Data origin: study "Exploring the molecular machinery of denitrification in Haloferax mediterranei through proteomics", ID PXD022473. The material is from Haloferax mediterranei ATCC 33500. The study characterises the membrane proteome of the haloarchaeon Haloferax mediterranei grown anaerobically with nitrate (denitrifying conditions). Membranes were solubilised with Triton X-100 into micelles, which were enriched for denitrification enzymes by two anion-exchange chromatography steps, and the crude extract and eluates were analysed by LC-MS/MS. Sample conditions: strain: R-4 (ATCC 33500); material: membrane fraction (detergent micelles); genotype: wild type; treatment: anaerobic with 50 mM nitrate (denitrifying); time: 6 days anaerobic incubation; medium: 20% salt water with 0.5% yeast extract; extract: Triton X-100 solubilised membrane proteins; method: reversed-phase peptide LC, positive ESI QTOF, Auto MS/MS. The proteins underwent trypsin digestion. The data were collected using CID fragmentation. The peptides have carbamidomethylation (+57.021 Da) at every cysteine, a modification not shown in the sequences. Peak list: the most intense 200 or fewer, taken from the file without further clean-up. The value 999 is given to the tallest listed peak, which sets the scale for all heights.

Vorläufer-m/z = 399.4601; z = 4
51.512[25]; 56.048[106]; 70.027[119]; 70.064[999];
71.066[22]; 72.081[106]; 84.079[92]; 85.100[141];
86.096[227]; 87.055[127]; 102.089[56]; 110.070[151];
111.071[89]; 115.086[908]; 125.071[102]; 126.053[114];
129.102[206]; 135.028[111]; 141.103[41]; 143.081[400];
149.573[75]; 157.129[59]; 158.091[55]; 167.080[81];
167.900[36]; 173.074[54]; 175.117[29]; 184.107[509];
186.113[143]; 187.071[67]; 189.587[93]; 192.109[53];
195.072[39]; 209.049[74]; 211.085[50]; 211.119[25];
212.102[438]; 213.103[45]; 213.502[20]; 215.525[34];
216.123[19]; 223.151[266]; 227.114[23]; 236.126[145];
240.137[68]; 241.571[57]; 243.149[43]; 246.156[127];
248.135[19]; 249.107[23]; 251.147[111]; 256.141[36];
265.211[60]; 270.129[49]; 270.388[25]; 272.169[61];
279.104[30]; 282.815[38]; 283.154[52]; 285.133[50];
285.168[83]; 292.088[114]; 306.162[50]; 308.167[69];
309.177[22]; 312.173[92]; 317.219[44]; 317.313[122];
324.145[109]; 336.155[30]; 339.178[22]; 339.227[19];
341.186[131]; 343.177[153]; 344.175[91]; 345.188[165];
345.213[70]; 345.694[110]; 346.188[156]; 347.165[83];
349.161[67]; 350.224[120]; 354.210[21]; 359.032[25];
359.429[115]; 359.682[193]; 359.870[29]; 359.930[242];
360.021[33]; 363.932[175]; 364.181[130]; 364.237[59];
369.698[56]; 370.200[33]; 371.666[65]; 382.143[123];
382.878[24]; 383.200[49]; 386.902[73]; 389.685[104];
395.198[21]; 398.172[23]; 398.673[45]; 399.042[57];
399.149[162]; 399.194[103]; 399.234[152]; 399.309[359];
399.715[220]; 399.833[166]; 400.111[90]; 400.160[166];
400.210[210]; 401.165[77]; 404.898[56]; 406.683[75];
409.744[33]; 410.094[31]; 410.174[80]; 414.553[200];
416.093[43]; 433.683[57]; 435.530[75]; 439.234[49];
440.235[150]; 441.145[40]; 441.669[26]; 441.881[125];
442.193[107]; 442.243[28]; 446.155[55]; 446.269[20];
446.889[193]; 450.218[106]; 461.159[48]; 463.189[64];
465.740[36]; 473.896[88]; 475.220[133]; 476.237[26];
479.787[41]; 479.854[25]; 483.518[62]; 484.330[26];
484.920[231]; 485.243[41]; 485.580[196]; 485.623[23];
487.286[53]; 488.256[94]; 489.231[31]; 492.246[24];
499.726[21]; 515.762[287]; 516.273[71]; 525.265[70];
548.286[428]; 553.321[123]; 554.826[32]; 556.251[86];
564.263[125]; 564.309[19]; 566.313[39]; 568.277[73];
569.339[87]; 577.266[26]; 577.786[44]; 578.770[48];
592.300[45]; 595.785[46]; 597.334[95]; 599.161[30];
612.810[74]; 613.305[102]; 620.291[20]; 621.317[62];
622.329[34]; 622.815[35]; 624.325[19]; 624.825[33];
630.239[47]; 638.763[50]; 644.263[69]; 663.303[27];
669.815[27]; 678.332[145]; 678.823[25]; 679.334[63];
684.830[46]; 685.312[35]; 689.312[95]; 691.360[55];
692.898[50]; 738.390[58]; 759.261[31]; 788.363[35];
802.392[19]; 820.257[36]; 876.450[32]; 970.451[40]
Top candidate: AAPNPNGPWHLGHAR
Estimated probability: 90%
Chemical formula: C71H103N25O18
Mass error: +12.5 ppm
Explained intensity: 26%
Backbone bonds with an ion: 11 of 14
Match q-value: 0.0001
Protein: Glutamate--tRNA ligase (gltX, I3R853)
Protein positions: 112-126
Taxon: Haloferax mediterranei
Measured neutral mass: 1593.811 Da
Order not fixed by the main ion series: P5-N6, G7-P8
Ion assignments: 70.064 [Imm-P] | 71.066 [Imm-P iso1] | 86.096 [Imm-L/I] | 87.055 [Imm-N] | 110.070 [Imm-H] | 115.086 [a2] | 125.071 [b2-H2O] | 143.081 [b2] | 158.091 [y1-NH3] | 175.117 [y1] | 192.109 [y3++] | 240.137 [b3] | 246.156 [y2] | 345.694 [y6++] | 395.198 [p-NH3++++] | 414.553 [y11+++] | 440.235 [y4] | 484.920 [y13+++] | 515.762 [y9++] | 553.321 [y5] | 612.810 [y11-NH3++] | 621.317 [y11++] | 669.815 [y12-NH3++] | 678.332 [y12++] | 689.312 [int(PNGPWH)] | 876.450 [y7]